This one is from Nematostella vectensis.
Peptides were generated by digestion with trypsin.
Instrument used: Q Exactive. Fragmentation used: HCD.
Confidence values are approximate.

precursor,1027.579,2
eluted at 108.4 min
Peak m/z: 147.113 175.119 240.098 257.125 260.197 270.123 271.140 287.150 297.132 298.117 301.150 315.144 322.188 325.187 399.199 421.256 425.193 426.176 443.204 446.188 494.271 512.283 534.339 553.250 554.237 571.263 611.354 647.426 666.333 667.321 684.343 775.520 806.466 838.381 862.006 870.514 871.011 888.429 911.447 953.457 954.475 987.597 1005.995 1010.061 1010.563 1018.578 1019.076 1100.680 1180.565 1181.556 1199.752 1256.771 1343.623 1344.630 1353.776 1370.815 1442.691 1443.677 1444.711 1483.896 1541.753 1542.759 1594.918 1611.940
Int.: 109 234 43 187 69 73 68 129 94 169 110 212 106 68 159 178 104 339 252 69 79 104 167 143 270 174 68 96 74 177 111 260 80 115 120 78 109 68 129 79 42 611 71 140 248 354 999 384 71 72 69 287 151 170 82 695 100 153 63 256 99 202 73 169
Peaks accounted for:
* 175.119 = y1
* 322.188 = y2
* 421.256 = y3
* 534.339 = y4
* 647.426 = y5
* 775.520 = y6
* 987.597 = y8
* 1100.680 = y9
* 1199.752 = y10
* 1256.771 = y11
* 1370.815 = y12
* 1483.896 = y13
* 1611.940 = y14
* 870.514 = y15^2+
* 315.144 = b2
* 443.204 = b3
* 571.263 = b4
* 684.343 = b5
* 954.475 = b8
* 1353.776 = y12-NH3
* 1594.918 = y14-NH3
* 862.006 = y15-NH3^2+
* 297.132 = b2-H2O
* 298.117 = b2-NH3
* 425.193 = b3-H2O
* 426.176 = b3-NH3
* 553.250 = b4-H2O
* 554.237 = b4-NH3
* 666.333 = b5-H2O
* 667.321 = b5-NH3
* 838.381 = b7-NH3
* 287.150 = a2
* 1018.578 = precursor-H2O^2+
* 1019.076 = precursor-NH3^2+
* 257.125 = internal-QQ
* 271.140 = internal-NGV
* 871.011 = y15^2+ isotope
ID: QWQQINGVLPDKIIVFR
How sure: 0.99
Mods: none
Calculated monoisotopic mass: 2053.1473 Da
Share of listed intensity explained: 74%
Bond coverage: 14 of 16
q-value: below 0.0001
Measured neutral mass: 2053.143 Da
Residues whose order the peaks leave open: Q1-W2, P10-D11